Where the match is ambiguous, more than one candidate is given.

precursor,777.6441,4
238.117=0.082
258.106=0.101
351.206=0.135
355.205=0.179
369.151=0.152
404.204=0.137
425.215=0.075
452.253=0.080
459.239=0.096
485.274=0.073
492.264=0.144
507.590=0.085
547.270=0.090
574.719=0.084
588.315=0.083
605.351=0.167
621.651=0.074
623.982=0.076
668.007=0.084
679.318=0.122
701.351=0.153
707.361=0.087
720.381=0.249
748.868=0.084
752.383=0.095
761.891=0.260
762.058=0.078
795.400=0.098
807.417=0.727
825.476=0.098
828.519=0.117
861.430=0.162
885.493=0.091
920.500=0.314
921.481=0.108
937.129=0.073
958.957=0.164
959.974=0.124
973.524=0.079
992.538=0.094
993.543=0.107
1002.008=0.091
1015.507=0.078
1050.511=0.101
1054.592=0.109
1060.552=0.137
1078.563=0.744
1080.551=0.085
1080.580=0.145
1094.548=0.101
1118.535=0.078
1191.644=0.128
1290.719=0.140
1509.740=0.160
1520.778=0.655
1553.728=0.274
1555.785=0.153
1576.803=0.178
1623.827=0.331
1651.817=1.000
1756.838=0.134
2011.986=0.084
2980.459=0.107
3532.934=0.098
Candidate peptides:
1. KVADALTNAVAHVDDMPN[Ammonia-loss]ALSALSDLHAHK - 70%
2. something unlisted - 30%
Precursor neutral mass: 3106.547 Da
Matched peaks: 355.21 (y3) | 492.26 (y4) | 605.35 (y5) | 720.38 (y6) | 807.42 (y7) | 404.20 (y7 2+) | 920.50 (y8) | 1078.56 (y10) | 937.13 (y27 3+) | 485.27 (b5) | 1054.59 (b11) | 1191.64 (b12) | 1290.72 (b13) | 1520.78 (b15) | 507.59 (b15 3+) | 1651.82 (b16) | 958.96 (b19 2+) | 1015.51 (b20 2+) | 1094.55 (b22 2+) | 588.32 (y5-NH3) | 973.52 (y9-H2O) | 1060.55 (y10-H2O) | 752.38 (b15-NH3 2+) | 2011.99 (b20-H2O) | 1050.51 (b21-NH3 2+) | 1623.83 (a16)

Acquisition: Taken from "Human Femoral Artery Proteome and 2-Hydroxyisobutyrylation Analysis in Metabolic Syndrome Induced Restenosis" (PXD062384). This one is from Homo sapiens. The protease here was trypsin. Data were collected on timsTOF Pro. Fragment peaks have been charge-reduced to 1+ wherever their charge could be determined.